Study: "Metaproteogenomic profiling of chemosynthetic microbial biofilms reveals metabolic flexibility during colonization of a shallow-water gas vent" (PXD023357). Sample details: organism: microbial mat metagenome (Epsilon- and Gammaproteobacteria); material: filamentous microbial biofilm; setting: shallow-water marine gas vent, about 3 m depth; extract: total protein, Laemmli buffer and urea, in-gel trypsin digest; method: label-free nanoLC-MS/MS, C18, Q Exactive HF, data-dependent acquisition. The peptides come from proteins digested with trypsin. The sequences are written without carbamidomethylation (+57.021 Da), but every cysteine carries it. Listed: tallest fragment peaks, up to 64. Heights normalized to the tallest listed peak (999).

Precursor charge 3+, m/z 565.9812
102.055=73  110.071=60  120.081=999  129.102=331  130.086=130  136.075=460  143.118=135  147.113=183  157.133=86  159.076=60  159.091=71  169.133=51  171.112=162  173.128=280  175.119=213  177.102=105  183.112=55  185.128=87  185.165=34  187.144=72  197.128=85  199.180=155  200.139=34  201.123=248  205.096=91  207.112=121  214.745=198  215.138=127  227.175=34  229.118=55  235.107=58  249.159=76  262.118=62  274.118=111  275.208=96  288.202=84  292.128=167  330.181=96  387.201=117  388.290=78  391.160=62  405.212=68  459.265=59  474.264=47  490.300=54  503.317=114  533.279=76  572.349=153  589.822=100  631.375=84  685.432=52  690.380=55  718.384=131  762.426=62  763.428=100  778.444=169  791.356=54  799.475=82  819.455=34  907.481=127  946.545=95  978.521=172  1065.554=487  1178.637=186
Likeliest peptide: LGFSLLSAEFQDIKK
Estimated confidence: 0.99
Mods: none; Calculated mass: 1694.9243 Da; Explained intensity: 66%; Backbone bonds with an ion: 12 of 14; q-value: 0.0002
Annotated peaks: 147.113 y1, 275.208 y2, 388.290 y3, 503.317 y4, 778.444 y6, 907.481 y7, 978.521 y8, 533.279 y9^2, 1178.637 y10, 589.822 y10^2, 171.112 b2, 405.212 b4, 631.375 b6, 1065.554 b10, 129.102 y1-H2O, 130.086 y1-NH3, 387.201 b4-H2O, 143.118 a2, 159.076 int SA, 173.128 int SL-CO, 177.102 int GF-CO, 183.112 int SL-H2O, 199.180 int LL-CO, 201.123 int SL, 205.096 int GF, 207.112 int FS-CO, 227.175 int LL, 229.118 int DI, 235.107 int FS, 274.118 int GFS-H2O, 292.128 int GFS, 391.160 int FQD, 102.055 E immonium, 120.081 F immonium